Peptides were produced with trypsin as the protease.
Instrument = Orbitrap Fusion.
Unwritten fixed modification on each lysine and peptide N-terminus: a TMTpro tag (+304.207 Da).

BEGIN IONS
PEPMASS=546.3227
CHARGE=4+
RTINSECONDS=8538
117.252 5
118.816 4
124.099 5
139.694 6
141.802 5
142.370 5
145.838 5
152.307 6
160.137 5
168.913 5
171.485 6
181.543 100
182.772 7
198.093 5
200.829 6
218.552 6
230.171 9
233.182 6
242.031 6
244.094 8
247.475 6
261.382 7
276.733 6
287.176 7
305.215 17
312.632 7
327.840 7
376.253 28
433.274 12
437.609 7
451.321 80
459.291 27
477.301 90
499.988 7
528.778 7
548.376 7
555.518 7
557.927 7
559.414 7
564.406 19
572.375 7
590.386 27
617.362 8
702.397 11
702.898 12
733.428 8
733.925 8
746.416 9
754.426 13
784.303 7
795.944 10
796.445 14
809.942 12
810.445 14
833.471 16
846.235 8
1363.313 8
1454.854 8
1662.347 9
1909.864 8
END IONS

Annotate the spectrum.
451.321: y1+, 564.406: y2+, 376.253: b1+, 477.301: b2+, 590.386: b3+, 833.471: b5+, 702.397: b10++, 809.942: b12++, 617.362: y8-NH3++, 459.291: b2-H2O+, 572.375: b3-H2O+, 244.094: internal QD, 305.215: intact tag, 702.898: b10++ iso1, 810.445: b12++ iso1

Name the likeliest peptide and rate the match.
ATIQDVLRSDSQLK (0.99)

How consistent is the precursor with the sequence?
The calculated m/z comes out at 546.3226, for an error of +0.1 ppm.

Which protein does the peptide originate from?
AP-2 complex subunit alpha-2 (Ap2a2, P17427), residues 556 to 569.